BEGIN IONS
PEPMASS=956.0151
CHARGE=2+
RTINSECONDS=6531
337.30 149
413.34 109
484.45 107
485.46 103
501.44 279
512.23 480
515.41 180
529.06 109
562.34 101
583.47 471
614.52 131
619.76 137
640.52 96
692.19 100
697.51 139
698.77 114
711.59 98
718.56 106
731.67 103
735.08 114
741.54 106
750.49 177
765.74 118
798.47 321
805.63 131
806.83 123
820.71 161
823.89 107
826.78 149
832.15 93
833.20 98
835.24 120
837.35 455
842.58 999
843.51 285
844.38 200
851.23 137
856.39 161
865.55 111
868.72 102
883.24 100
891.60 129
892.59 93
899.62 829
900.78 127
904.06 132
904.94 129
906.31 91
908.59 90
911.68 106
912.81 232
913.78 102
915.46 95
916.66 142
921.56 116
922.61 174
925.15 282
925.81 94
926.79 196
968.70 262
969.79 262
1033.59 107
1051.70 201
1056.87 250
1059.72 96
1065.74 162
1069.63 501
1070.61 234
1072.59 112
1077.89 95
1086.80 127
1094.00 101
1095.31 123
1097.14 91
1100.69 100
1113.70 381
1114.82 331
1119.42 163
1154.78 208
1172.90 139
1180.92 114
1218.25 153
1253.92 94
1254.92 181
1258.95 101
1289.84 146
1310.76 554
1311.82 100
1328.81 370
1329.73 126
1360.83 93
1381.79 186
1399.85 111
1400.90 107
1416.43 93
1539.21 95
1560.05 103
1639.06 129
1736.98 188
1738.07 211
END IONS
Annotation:
b4: 413.34
y4: 501.44
b5: 512.23
y9++: 529.06
b6: 583.47
y5: 614.52
b7: 640.52
b8: 697.51
b9: 798.47
y7: 842.58
y7 isotope: 843.51
b11: 968.70
b12-H2O: 1051.70
b12: 1069.63
b12 isotope: 1070.61
y10: 1113.70
y10 isotope: 1114.82
y13: 1328.81
y13 isotope: 1329.73
y14: 1399.85
y14 isotope: 1400.90
b18: 1736.98
b18 isotope: 1738.07
Top candidate: [Gln->pyro-Glu]-QIGMVAGGTGITPMLQVVR
Confidence in the match: 99%
Lower-ranked matches: none in contention
Molecular formula: C83H143N23O24S2
Precursor error: +2.0 ppm
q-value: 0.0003
Neutral mass: 1910.016 Da
Residues whose order the peaks leave open: Q1-M4, P13-M14, Q16-V18

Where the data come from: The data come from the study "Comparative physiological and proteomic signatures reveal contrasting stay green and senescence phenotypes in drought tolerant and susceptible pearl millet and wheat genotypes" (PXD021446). Species in the dataset: Triticum aestivum and [Pennisetum] glaucum subsp. monodii. For digestion, trypsin was used. Instrument used: LTQ Orbitrap Elite. Fragmentation used: CID. Fragment m/z values are accurate only to about 0.5.